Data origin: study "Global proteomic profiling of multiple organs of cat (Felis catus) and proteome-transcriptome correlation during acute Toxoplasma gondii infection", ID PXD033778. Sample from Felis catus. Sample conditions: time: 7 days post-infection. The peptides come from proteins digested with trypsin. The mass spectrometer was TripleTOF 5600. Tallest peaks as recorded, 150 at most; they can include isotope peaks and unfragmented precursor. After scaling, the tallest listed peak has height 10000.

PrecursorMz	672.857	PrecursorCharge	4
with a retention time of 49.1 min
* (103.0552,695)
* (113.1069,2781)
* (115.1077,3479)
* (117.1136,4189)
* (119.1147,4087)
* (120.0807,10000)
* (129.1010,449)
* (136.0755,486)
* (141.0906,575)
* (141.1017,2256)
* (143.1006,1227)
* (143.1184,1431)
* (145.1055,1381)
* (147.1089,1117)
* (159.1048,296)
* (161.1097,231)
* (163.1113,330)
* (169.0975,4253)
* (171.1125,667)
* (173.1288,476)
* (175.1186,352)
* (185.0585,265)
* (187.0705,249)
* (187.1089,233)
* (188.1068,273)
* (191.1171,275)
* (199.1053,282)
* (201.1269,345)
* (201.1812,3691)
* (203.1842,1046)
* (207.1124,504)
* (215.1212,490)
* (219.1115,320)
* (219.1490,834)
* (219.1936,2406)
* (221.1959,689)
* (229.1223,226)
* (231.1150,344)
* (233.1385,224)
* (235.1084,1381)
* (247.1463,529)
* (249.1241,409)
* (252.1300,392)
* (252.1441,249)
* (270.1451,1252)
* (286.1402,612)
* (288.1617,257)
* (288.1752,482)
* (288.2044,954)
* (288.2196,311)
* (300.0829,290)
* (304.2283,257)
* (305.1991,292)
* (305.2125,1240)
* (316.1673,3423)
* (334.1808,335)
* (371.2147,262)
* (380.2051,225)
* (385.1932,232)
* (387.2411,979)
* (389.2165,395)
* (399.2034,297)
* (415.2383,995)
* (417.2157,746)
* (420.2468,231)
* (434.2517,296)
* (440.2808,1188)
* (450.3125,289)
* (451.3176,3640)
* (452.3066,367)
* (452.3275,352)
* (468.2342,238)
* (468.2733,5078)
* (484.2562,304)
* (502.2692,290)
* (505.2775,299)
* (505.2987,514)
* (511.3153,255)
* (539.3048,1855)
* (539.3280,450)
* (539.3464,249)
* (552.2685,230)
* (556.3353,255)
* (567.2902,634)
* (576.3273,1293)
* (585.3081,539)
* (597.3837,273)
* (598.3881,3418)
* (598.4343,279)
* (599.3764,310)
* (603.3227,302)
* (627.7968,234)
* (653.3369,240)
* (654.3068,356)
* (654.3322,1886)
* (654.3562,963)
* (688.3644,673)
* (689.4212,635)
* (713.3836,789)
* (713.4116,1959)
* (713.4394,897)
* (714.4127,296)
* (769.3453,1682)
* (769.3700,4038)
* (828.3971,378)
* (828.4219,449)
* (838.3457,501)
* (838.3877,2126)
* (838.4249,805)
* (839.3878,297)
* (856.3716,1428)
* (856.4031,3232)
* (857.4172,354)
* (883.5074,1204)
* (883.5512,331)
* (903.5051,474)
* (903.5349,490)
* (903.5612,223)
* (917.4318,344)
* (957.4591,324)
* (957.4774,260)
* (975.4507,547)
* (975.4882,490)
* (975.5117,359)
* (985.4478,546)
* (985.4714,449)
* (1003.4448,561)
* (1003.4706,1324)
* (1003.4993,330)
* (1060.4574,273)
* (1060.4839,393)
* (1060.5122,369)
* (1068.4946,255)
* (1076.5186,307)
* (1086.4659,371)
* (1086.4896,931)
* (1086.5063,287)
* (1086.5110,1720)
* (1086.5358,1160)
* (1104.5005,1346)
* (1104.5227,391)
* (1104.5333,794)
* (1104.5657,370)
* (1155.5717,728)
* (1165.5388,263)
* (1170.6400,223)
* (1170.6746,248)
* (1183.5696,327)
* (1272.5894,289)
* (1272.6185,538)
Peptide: [+304.2054]-YADDSFTPAFVSTVGIDFK[+304.2054]
P(correct): 99%
Molecular formula: C111[13C]14H186N26[15N]2O37
Monoisotopic mass: 2687.3944 Da
Share of listed intensity explained: 42%
Bond coverage: 13 of 18
Neutral mass: 2687.399 Da
Fragment matches:
468.27: b1
117.11: tag reporter
119.11: tag reporter
769.37: b4
451.32: y1
115.11: tag reporter
316.17: PAF internal
598.39: y2
856.40: b5
113.11: tag reporter
838.39: b5-H2O
713.41: y3
654.33: b3
539.30: b2
1086.51: b7-H2O
1003.47: b6
270.15: TPA internal
305.21: cleaved tag
883.51: y5
440.28: a1
417.22: FTPA internal
286.14: GID internal
985.45: b6-H2O
1272.62: b9
136.08: imm(Y)
1104.52: b7
1183.57: b8-H2O
1076.52: a7
839.39: b5-H2O M+1
714.41: y3 M+1
502.27: PAFVS internal
511.32: a2
1170.67: y8